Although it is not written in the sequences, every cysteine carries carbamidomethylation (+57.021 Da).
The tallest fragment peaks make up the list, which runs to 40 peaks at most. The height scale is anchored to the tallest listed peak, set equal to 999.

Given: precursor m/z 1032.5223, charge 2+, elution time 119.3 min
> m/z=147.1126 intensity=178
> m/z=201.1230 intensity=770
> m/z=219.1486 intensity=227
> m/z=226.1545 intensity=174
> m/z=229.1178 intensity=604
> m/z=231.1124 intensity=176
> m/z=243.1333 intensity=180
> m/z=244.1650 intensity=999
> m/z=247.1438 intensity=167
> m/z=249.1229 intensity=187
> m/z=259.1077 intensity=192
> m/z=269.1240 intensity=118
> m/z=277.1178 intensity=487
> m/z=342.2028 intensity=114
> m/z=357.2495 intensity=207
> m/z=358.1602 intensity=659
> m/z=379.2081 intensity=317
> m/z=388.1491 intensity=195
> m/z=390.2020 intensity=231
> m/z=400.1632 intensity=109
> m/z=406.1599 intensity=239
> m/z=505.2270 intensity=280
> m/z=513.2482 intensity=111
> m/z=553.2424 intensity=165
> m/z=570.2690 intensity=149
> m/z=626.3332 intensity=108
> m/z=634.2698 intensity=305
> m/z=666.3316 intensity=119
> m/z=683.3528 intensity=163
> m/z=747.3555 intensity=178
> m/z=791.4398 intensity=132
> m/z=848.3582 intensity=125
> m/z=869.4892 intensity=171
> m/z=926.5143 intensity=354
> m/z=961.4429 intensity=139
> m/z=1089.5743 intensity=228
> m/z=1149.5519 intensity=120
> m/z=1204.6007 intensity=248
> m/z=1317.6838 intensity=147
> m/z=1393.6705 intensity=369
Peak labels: y1 +K at 147.1126 | y2 +P at 244.1650 | y3 +L at 357.2495 | y8 at 869.4892 | y9 +G at 926.5143 | y10 +Y at 1089.5743 | y11 +D at 1204.6007 | y12 +L at 1317.6838 | b2 +DI at 229.1178 | b3 +E at 358.1602 | b4 +F at 505.2270 | b5 +E at 634.2698 | b6 +L at 747.3555 | y2-H2O at 226.1545 | a2 at 201.1230 | int IE at 243.1333 | int EF-CO at 249.1229 | int EF-H2O at 259.1077 | int GPN at 269.1240 | int EF at 277.1178 | int LLD at 342.2028 | int EFE-H2O at 388.1491 | int IEF at 390.2020 | int PNGM at 400.1632 | int EFE at 406.1599 | int PNGML at 513.2482 | int PNGMLL at 626.3332
Shortlist:
1) DIEFELLDYGPNGMLLPK (99%)
Mods: none | Elemental formula: C95H146N20O29S | Mass error: +0.7 ppm | Share of listed intensity explained: 77% | Bond coverage: 12 of 17 | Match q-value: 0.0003 | Precursor neutral mass: 2063.030 Da | Residues the ladder does not order: D1-I2, P11-L15

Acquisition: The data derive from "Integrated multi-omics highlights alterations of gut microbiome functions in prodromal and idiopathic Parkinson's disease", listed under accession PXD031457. Conditions of this sample: organism: human gut metagenome; material: feces. Digested with trypsin. Analysis was carried out on Q Exactive HF.